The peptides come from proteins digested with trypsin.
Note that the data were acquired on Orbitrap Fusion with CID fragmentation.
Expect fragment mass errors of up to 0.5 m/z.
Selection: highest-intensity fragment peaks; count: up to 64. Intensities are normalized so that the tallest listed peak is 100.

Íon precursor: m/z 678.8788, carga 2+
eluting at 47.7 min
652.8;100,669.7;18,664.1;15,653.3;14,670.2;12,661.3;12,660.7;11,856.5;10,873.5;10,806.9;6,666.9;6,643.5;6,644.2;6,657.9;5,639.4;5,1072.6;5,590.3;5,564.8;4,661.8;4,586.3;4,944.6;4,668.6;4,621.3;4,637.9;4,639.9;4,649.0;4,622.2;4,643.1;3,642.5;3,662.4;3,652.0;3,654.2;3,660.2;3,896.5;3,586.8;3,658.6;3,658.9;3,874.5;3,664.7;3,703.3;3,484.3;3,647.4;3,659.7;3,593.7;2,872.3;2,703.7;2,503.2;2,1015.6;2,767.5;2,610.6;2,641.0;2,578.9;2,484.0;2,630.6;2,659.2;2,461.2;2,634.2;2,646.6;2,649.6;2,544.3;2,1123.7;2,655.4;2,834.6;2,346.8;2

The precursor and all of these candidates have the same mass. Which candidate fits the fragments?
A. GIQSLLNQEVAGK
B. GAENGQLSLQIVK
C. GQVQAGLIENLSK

Answer: C
Matched ions (b and y): 2 for A, 1 for B and 13 for C.

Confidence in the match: 0.99
Annotation:
| m/z | ion |
|---|---|
| 461.2 | y_4 |
| 484.3 | b_5 |
| 590.3 | y_5 |
| 669.7 | prec-H2O++ |
| 703.3 | y_6 |
| 767.5 | b_8 |
| 856.5 | y_8-NH3 |
| 873.5 | y_8 |
| 874.5 | y_8 isotope |
| 896.5 | b_9 |
| 944.6 | y_9 |
| 1072.6 | y_10 |
| 1123.7 | b_11 |